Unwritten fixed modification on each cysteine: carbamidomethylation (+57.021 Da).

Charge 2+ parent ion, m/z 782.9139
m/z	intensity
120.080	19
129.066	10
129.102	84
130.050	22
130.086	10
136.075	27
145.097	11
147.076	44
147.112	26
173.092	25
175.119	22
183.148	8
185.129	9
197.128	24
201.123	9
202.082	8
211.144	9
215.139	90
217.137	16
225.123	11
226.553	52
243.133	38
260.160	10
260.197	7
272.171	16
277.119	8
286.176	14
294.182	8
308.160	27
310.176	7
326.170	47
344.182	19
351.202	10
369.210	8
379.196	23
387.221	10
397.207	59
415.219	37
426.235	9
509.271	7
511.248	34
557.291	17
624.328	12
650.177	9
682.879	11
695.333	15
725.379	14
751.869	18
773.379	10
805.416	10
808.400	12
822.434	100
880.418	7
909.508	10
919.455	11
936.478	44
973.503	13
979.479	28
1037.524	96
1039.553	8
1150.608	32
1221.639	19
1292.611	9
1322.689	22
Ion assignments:
147.112 y1 +K
310.176 y2 +Y
397.207 y3 +S
511.248 y4 +N
624.328 y5 +I
725.379 y6 +T
822.434 y7 +P
936.478 y8 +N
1037.524 y9 +T
1150.608 y10 +I
1221.639 y11 +A
1322.689 y12 +T
243.133 b2 +EI
344.182 b3 +T
415.219 b4 +A
129.102 y1-H2O
130.086 y1-NH3
379.196 y3-H2O
805.416 y7-NH3
919.455 y8-NH3
225.123 b2-H2O
326.170 b3-H2O
215.139 a2
387.221 a4
145.097 int. TA-CO
173.092 int. TA
185.129 int. AI
202.082 int. NS
286.176 int. ITA
426.235 int. ITNP
136.075 immonium Y
Candidate: EITAITNPTINSYK, 99%
Molecular formula: C69H113N17O24
Calculated monoisotopic mass: 1563.8144 Da
Share of listed intensity explained: 65%
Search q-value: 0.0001
From protein: Glutamine synthetase (Ferpe_0791, H9UBL4)
Residues: 286-299
Protein's organism: Fervidobacterium pennivorans

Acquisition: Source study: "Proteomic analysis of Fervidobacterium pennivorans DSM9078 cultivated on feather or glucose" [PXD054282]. The analysed material came from Fervidobacterium pennivorans DSM 9078. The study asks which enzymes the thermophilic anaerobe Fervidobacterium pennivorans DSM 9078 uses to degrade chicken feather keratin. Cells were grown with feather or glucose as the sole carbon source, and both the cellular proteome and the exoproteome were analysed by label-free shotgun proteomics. Sample details: strain: DSM 9078; genome: CP003260. Enzyme: trypsin. The peptides were measured on Orbitrap Exploris 480.